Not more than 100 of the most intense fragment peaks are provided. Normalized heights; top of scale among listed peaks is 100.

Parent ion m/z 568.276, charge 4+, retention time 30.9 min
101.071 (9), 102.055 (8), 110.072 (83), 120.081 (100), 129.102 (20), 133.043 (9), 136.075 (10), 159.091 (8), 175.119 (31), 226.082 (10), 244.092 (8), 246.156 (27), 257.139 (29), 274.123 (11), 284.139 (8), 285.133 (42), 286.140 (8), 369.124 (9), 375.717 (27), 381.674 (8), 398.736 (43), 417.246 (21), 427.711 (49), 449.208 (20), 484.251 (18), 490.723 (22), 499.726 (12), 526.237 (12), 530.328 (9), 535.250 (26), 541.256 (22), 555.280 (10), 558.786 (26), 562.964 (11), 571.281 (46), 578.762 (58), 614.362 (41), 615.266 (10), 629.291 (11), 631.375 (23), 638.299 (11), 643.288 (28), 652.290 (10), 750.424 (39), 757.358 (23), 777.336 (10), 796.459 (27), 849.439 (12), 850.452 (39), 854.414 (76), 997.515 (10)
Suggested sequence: HFTTHIC[Carbamidomethyl]TASFLPWSHAEK [confident]
Mods: carbamidomethylation on C7 | Elemental formula: C104H148N28O28S | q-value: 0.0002 | Order taken from the database: H1-F2, T3-C7, H16-K19
Explained peaks:
| m/z | ion |
|---|---|
| 102.055 | imm(E) |
| 110.072 | imm(H) |
| 120.081 | imm(F) |
| 129.102 | y1-H2O |
| 133.043 | imm(C(cam)) |
| 159.091 | imm(W) |
| 257.139 | a2 |
| 274.123 | internal IC[Carbamidomethyl] |
| 284.139 | internal PW |
| 285.133 | b2 |
| 286.140 | y5²⁺ |
| 427.711 | y7²⁺ |
| 449.208 | b7²⁺ |
| 484.251 | y4 |
| 490.723 | b8-H2O²⁺ |
| 499.726 | b8²⁺ |
| 526.237 | b9-H2O²⁺ |
| 535.250 | b9²⁺ |
| 571.281 | y5 |
| 578.762 | b10²⁺ |
| 643.288 | b11-H2O²⁺ |
| 652.290 | b11²⁺ |
| 757.358 | y6 |
| 854.414 | y7 |

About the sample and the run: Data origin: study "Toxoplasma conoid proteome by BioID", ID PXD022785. Biological source: Toxoplasma gondii RH. The study sought to identify conoid-associated proteins in Toxoplasma gondii tachyzoites by proximity biotinylation (BioID). Three apical bait proteins (SAS6L, RNG2, MORN3) were fused to the biotin ligase BirA*, and streptavidin-enriched proteins were compared with those from the untagged parental line by label-free spectral counting. Experimental condition: strain: RH Δku80 TATi; material: tachyzoites; treatment: biotin; dose: 150 µM; time: 24 h; medium: ED1 medium in human foreskin fibroblasts; extract: streptavidin pulldown. Cleaved with trypsin. Data acquired on Q Exactive.